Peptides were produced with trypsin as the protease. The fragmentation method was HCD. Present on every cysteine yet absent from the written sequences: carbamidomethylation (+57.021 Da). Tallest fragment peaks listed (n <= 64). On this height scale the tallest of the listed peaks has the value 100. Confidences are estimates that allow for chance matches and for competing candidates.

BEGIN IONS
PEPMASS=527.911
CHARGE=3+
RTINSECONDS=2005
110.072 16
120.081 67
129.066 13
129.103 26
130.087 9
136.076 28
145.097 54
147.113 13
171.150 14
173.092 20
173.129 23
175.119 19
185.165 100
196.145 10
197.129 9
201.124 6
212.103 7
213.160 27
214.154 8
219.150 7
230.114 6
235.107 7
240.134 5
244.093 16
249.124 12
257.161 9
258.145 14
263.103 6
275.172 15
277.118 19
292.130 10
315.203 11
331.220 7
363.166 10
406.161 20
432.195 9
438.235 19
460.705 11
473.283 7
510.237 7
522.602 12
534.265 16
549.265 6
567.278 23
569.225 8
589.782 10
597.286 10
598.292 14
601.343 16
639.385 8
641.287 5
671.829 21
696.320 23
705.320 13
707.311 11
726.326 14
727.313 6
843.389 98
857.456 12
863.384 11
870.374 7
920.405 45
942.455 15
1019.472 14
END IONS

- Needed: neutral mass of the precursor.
  In daltons, 1580.711, from (m/z − 1.00728) × 3.

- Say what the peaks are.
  {"175.119": "y1", "597.286": "y4", "726.326": "y5", "863.384": "y6", "432.195": "y6++", "920.405": "y7", "460.705": "y7++", "1019.472": "y8", "510.237": "y8++", "641.287": "y10++", "705.320": "y12++", "173.092": "b2", "230.114": "b3", "696.320": "y12-H2O++", "212.103": "b3-H2O", "145.097": "a2", "244.093": "int. GAD", "110.072": "Imm-H", "120.081": "Imm-F", "136.076": "Imm-Y"}

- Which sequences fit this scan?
  TAGADFVGHEMYQR 0.99
Looks chimeric with: LVFEEYQK, charge 2, m/z 528.28; its peaks: y1 147.113, b2 213.160, y2 275.172, y3 438.235, y4 567.278, y6 843.389, y7 942.455